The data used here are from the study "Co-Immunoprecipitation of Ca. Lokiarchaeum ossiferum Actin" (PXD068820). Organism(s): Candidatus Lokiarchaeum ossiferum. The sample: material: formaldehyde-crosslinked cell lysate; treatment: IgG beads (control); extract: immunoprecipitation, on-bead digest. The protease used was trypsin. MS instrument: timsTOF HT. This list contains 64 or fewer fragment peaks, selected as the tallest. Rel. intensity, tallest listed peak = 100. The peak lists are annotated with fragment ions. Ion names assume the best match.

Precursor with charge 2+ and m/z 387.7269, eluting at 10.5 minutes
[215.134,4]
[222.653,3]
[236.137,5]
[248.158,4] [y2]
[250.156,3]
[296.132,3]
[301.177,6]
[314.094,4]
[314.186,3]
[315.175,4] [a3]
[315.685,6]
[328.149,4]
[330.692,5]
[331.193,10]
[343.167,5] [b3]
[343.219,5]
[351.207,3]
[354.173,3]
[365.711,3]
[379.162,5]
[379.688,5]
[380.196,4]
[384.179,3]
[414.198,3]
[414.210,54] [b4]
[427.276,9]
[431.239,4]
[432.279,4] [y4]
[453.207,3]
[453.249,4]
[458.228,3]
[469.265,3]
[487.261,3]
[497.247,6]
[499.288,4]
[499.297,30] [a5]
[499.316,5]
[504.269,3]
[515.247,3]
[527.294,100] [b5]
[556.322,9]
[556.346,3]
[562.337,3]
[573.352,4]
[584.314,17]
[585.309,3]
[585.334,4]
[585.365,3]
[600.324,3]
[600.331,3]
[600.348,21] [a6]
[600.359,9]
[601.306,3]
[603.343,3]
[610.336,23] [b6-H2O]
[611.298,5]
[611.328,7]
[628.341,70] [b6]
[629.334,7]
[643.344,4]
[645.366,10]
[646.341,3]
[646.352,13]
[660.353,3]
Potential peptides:
* GREAITK: 50%